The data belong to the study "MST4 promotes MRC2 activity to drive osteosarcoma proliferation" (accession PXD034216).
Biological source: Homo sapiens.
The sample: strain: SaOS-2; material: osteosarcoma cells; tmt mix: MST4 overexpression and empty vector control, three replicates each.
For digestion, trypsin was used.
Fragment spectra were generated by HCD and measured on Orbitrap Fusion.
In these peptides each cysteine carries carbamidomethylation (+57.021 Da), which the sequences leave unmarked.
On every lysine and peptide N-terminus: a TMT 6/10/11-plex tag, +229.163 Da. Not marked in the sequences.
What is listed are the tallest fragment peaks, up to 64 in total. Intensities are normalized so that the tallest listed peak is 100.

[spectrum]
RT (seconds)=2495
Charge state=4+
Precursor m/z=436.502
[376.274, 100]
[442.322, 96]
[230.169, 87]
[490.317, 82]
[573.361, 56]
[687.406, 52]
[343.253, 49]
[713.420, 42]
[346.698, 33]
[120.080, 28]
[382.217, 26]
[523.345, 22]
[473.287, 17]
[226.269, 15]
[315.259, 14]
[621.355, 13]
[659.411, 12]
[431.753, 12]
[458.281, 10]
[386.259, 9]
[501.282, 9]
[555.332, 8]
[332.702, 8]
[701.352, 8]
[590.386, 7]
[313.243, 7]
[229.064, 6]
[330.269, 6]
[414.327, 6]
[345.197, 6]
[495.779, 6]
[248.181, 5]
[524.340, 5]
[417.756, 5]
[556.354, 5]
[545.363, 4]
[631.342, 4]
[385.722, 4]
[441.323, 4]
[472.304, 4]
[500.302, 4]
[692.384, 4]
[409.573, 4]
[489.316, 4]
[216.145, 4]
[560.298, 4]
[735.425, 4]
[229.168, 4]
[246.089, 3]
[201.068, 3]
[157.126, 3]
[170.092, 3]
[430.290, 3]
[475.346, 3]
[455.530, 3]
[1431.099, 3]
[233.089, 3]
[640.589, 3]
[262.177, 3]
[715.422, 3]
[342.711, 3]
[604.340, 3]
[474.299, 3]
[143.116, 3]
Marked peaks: 120.080 (imm F), 230.169 (cleaved tag), 262.177 (y2++), 345.197 (b1), 346.698 (b4++), 376.274 (y1), 382.217 (b5++), 430.290 (a2), 431.753 (b6++), 458.281 (b2), 495.779 (b7++), 523.345 (y2), 555.332 (b3), 560.298 (b8++), 692.384 (b4), 735.425 (y4-H2O)
Top candidate: DLPHAVQETFK (very high, 99%)
Chemical formula: C74[13C]8H129N17[15N]2O22; Intensity explained: 36%; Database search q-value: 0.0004; From protein: Retinoblastoma-associated protein (RB1, P06400); Residues: 730-740; Protein's organism: Homo sapiens; Observed mass: 1741.979 Da; Residues the ladder does not order: none